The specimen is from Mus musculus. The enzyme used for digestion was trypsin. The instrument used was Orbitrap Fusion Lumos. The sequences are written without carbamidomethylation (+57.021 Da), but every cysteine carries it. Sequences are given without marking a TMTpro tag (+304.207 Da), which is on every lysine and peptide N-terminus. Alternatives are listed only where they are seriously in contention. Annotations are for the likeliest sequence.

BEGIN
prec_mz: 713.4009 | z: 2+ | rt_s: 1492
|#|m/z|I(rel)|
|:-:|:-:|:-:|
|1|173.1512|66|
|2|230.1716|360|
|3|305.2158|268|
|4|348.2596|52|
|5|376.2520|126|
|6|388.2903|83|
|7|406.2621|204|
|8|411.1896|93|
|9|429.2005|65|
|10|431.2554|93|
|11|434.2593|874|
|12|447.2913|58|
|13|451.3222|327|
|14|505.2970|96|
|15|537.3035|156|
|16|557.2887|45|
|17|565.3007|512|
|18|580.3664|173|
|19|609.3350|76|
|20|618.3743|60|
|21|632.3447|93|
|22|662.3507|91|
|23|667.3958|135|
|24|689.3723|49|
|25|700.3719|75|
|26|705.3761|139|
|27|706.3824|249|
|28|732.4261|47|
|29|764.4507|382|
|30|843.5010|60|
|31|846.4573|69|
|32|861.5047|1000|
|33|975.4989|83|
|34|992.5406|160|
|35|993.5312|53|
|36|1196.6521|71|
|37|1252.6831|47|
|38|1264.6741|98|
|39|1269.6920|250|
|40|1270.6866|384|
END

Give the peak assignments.
y1	451.3222
y2	580.3664
y3	667.3958
y4	764.4507
y5	861.5047
y5^2	431.2554
y6	992.5406
b1	434.2593
b2	565.3007
b3	662.3507
y5-H2O	843.5010
a1	406.2621
a2	537.3035
int PPSE	411.1896
tag ion	305.2158

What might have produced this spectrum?
EMPPSEK
Est. probability: 0.99
Runners-up: none

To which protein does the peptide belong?
ATP-binding cassette sub-family F member 2 (Abcf2, Q99LE6), residues 155 to 161.

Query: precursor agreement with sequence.
Error +2.9 ppm vs. calculated m/z 713.3988.

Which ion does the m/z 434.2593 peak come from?
m/z 434.2593 = b1; the first residue (E), charge 1+.